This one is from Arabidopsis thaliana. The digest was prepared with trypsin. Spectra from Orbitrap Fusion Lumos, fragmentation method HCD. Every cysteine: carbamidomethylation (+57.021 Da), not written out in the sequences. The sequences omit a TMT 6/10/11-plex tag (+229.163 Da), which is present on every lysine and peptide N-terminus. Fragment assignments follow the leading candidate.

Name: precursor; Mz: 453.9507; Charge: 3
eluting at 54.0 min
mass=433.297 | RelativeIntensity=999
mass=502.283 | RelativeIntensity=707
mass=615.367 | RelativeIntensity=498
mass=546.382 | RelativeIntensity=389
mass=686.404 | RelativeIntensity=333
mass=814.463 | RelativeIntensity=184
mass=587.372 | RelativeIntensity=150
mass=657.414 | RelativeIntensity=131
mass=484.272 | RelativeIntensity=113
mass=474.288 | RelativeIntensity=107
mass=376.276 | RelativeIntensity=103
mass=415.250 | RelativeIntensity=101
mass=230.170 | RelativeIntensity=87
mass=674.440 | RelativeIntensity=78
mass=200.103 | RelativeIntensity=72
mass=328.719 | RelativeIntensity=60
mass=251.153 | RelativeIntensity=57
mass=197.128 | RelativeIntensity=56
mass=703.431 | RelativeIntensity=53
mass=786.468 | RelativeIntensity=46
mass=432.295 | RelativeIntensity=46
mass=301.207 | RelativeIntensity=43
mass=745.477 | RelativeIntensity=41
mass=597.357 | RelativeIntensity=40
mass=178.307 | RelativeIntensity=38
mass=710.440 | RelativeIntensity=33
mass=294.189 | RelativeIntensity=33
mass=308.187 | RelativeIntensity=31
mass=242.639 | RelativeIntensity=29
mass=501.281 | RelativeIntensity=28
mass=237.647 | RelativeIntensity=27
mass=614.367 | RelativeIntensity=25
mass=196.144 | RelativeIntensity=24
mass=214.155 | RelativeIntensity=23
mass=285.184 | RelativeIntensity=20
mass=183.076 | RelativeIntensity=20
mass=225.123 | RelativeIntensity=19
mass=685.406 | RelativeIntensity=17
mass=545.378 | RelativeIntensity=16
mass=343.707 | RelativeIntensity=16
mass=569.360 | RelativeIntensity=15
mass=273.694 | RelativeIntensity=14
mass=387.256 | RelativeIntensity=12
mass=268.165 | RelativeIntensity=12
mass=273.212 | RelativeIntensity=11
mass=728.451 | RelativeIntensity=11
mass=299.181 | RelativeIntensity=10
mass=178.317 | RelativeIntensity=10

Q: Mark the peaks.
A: 376.276 -> y1+, 433.297 -> y2+, 546.382 -> y3+, 273.694 -> y3++, 674.440 -> y4+, 745.477 -> y5+, 301.207 -> b1+, 415.250 -> b2+, 502.283 -> b3+, 615.367 -> b4+, 686.404 -> b5+, 814.463 -> b6+, 657.414 -> y4-NH3+, 728.451 -> y5-NH3+, 484.272 -> b3-H2O+, 597.357 -> b4-H2O+, 273.212 -> a1+, 387.256 -> a2+, 474.288 -> a3+, 587.372 -> a4+, 786.468 -> a6+, 200.103 -> int(AQ), 230.170 -> intact tag

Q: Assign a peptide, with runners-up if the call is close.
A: ANSLAQLGK
ID confidence: very high

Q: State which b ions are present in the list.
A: b1, b2, b3, b4, b5 and b6.

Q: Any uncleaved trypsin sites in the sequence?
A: None were missed.

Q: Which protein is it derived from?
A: Fructose-bisphosphate aldolase 1, chloroplastic (FBA1, Q9SJU4), residues 370 to 378; the same sequence is also encoded elsewhere (other genes: 4).